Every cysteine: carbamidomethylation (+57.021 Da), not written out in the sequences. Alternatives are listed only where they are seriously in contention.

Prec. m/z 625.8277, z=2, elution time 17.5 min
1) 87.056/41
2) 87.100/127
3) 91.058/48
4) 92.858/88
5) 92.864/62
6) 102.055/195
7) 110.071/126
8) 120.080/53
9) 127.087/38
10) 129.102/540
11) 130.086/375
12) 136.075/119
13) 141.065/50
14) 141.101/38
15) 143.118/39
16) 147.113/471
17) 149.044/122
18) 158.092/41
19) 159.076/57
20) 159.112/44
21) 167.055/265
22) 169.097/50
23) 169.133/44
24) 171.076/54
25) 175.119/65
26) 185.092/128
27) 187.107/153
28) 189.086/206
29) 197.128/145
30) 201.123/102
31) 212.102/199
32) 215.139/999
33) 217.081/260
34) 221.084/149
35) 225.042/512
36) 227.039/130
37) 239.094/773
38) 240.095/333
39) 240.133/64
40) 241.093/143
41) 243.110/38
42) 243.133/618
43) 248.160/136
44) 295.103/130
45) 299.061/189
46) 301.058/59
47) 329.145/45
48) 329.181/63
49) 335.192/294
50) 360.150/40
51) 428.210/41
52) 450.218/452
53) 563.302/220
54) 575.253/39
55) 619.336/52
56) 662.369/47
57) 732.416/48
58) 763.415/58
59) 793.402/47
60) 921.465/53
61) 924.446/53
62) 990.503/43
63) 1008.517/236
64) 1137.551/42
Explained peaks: 147.113 is y1 | 248.160 is y2 | 335.192 is y3 | 450.218 is y4 | 563.302 is y5 | 662.369 is y6 | 763.415 is y7 | 1008.517 is y10 | 1137.551 is y11 | 243.133 is b2 | 129.102 is y1-H2O | 130.086 is y1-NH3 | 990.503 is y10-H2O | 215.139 is a2 | 102.055 is imm E
Proposed peptide: IESGTTVLN(+0.98)STK
Assignment confidence: near certain, 99%
Mods: deamidation on N9 | Chemical formula: C52H91N13O22 | Calculated mass: 1249.6402 Da | Precursor mass error: +0.5 ppm | Bond coverage: 9 of 11 | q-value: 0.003 | Observed mass: 1249.641 Da | Order not fixed by the main ion series: S3-T5

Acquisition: Experimental condition: organism: bioreactor microbial community (Methylocystis, Pseudoxanthomonas, Meiothermus); treatment: methane with selenate as electron acceptor. The protease here was trypsin. MS2 spectra: HCD, acquired on Q Exactive Plus.